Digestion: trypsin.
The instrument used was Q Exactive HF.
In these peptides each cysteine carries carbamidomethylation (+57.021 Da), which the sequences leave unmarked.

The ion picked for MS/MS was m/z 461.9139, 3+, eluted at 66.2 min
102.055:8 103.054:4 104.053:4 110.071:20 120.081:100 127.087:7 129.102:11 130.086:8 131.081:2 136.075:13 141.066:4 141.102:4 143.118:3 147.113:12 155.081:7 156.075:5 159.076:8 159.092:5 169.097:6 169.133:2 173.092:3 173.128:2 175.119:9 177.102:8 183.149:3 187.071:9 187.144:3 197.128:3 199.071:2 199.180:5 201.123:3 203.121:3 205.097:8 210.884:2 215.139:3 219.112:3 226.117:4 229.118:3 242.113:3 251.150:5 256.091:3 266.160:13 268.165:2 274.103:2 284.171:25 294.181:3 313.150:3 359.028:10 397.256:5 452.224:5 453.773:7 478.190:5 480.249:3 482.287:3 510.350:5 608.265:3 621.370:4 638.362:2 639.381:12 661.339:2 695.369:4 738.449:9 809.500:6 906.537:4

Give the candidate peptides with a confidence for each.
FGESGPAVELIHK (confident)

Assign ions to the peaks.
  147.113 y1
  284.171 y2
  397.256 y3
  639.381 y5
  738.449 y6
  906.537 y8
  453.773 y8++
  482.287 y9++
  205.097 b2
  478.190 b5
  129.102 y1-H2O
  130.086 y1-NH3
  266.160 y2-H2O
  621.370 y5-H2O
  177.102 a2
  127.087 GP-CO internal
  141.102 PA-CO internal
  155.081 GP internal
  159.076 GE-CO internal
  169.097 PA internal
  187.071 GE internal
  201.123 VE-CO internal
  226.117 GPA internal
  229.118 VE internal
  242.113 SGP internal
  251.150 IH internal
  256.091 GES-H2O internal
  268.165 PAV internal
  274.103 GES internal
  313.150 SGPA internal
  102.055 Imm-E
  110.071 Imm-H
  120.081 Imm-F

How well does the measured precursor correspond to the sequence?
The deviation from the calculated m/z of 461.9137 is +0.3 ppm.